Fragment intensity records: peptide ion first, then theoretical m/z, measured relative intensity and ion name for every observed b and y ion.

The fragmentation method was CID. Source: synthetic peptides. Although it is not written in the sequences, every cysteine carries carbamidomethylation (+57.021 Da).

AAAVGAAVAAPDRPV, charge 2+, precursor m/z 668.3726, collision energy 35
215.139 4 y2
313.187 1 b4
370.208 1 b5
371.240 1 y3
412.735 2 y8++
441.246 5 b6
483.772 1 y10++
486.267 2 y4
512.283 11 b7
561.307 4 b13++
561.817 5 y12++
583.320 100 y5
597.336 3 y13++
609.833 5 b14++
611.351 38 b8
654.357 51 y6
682.388 38 b9
725.394 38 y7
753.425 71 b10
824.462 12 y8
850.478 1 b11
895.500 7 y9
966.537 2 y10
1023.558 6 y11
1121.606 15 b13
1122.627 7 y12

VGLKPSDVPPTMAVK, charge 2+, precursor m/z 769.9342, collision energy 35
246.181 1 y2
270.181 3 b3
317.218 2 y3
398.276 5 b4
448.259 2 y4
495.329 2 b5
546.308 1 b11++
549.307 1 y5
571.300 6 y11++
582.361 3 b6
611.829 3 b12++
635.347 13 y12++
646.359 5 y6
647.347 9 b13++
691.889 5 y13++
696.881 7 b14++
697.388 26 b7
720.400 5 y14++
743.412 29 y7
796.456 18 b8
842.480 27 y8
893.509 1 b9
957.507 3 y9
990.562 1 b10
1044.539 5 y10
1141.592 100 y11
1222.650 3 b12
1293.687 8 b13
1392.755 4 b14

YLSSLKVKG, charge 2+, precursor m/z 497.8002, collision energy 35
204.134 5 y2
277.155 22 b2
303.203 2 y3
359.727 13 y7++
364.187 5 b3
416.269 10 y8++
431.298 7 y4
451.219 12 b4
460.284 27 b8++
544.382 4 y5
564.303 1 b5
631.414 11 y6
692.398 1 b6
718.446 100 y7
791.466 9 b7
831.530 4 y8

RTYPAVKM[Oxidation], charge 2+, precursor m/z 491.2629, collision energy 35
166.053 16 y1
294.148 19 y2
295.158 3 b5++
393.217 7 y3
408.740 1 b7++
421.219 9 b3
464.254 1 y4
561.307 8 y5
589.309 20 b5
688.378 100 b6
816.473 51 b7
825.417 1 y7

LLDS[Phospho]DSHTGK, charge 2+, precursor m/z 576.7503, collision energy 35
204.134 19 y2
227.175 76 b2
305.182 41 y3
342.202 29 b3
406.153 11 y7++
424.663 6 b7++
442.241 22 y4
463.666 56 y8++
475.187 5 b8++
503.698 10 b9++
520.208 87 y9++
529.273 38 y5
624.228 18 b5
644.300 23 y6
711.260 10 b6
811.298 50 y7
848.319 26 b7
926.325 100 y8
949.366 18 b8
1006.388 13 b9
1039.409 4 y9

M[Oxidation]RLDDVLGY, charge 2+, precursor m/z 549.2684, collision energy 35
182.081 20 y1
239.103 53 y2
352.187 21 y3
373.679 1 b6++
417.228 2 b3
430.221 11 b7++
451.255 3 y4
458.731 38 b8++
532.255 3 b4
566.282 1 y5
647.282 3 b5
746.350 38 b6
859.434 100 b7
916.456 41 b8

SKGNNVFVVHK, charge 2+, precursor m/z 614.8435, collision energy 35
216.134 19 b2
251.124 2 b5++
273.156 4 b3
284.172 23 y2
300.659 2 b6++
315.192 5 y5++
383.240 28 y3
387.199 5 b4
423.727 2 b8++
473.261 4 b9++
478.769 3 y8++
482.309 28 y4
501.242 14 b5
507.280 22 y9++
541.791 85 b10++
571.327 23 y10++
600.310 45 b6
629.377 40 y5
728.445 22 y6
747.378 19 b7
842.488 13 y7
846.447 33 b8
945.515 74 b9
956.531 12 y8
1013.553 100 y9
1082.574 34 b10